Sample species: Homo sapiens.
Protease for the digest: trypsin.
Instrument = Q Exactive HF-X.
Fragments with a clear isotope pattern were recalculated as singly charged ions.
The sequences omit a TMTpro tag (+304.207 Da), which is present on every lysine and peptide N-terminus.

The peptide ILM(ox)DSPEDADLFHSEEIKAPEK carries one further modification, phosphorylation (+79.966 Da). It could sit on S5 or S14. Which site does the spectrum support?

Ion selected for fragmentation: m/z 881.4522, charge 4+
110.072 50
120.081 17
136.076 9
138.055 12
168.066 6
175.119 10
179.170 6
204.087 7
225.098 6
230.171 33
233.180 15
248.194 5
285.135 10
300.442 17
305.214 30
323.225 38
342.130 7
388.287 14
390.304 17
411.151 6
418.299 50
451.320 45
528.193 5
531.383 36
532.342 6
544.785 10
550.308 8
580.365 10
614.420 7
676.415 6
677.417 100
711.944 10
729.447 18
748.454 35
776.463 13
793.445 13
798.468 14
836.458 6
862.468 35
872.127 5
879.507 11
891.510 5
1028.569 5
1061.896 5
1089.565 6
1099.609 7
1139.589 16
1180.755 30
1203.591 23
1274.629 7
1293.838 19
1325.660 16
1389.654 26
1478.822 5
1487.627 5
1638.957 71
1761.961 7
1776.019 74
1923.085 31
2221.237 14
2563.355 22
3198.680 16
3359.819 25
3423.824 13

Checked against y9 at 1638.957, y10 at 1776.019 and y11 at 1923.085: S5 fits, no fit for S14. The site turns out to be S5: ILM(ox)DS(ph)PEDADLFHSEEIKAPEK.

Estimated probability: 99%
Annotation: 110.072: Imm-H; 120.081: Imm-F; 225.098: internal HS; 285.135: internal FH; 305.214: tag ion; 342.130: internal PED; 390.304: a1; 418.299: b1; 451.320: y1; 528.193: internal PEDAD; 531.383: b2; 580.365: y2; 614.420: b3-CH4SO; 677.417: y3; 711.944: y7++; 729.447: b4-CH4SO; 748.454: y4; 776.463: y8++; 793.445: b4; 862.468: b5-H3PO4; 879.507: y10-H2O++; 1180.755: y5; 1203.591: b8-H3PO4; 1274.629: b9-H3PO4; 1293.838: y6; 1389.654: b10-H3PO4; 1487.627: b10; 1638.957: y9; 1776.019: y10; 1923.085: y11; 2563.355: y17